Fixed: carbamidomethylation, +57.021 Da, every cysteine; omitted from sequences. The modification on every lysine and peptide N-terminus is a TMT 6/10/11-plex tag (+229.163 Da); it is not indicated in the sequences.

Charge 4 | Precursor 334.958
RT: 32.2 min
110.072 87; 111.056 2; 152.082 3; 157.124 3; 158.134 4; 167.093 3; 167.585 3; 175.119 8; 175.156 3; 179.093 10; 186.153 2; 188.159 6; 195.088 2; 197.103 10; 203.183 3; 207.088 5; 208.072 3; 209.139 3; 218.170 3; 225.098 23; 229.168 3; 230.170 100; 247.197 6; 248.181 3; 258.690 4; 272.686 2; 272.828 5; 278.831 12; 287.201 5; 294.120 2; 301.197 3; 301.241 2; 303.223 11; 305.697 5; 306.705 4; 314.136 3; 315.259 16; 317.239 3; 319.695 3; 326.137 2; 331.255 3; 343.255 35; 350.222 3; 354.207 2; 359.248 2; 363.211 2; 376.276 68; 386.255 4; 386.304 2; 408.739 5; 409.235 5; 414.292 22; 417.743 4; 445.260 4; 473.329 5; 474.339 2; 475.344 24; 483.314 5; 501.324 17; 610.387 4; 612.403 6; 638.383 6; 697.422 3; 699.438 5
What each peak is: 376.276 = y1, 475.344 = y2, 612.403 = y3, 306.705 = y3^2, 699.438 = y4, 350.222 = y4^2, 343.255 = b1, 414.292 = b2, 501.324 = b3, 638.383 = b4, 319.695 = b4^2, 363.211 = b5^2, 359.248 = y1-NH3, 483.314 = b3-H2O, 354.207 = b5-H2O^2, 315.259 = a1, 473.329 = a3, 610.387 = a4, 197.103 = int SH-CO, 207.088 = int SH-H2O, 225.098 = int SH, 110.072 = immonium H, 230.170 = cleaved tag
Suggested sequence: IASHSHVK
Confidence: 0.99
Modifications: only the fixed ones
Molecular formula: C54[13C]8H103N15[15N]2O15
Backbone bonds with an ion: 7 of 7
Protein match: RuvB-like 1 (Ruvbl1, P60122)
Protein positions: 15-22
Protein's organism: Mus musculus
Order not shown by the fragments: none

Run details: Species of origin: Mus musculus. Experimental condition: material: bone marrow myeloid progenitor cells (Lineage- Sca1- Kit+); genotypes mixed: control (Elp3 floxed) and Elp3-deficient (Elp3 floxed vav-iCre), 3 each. Digestion protease: trypsin. Data acquired on Q Exactive.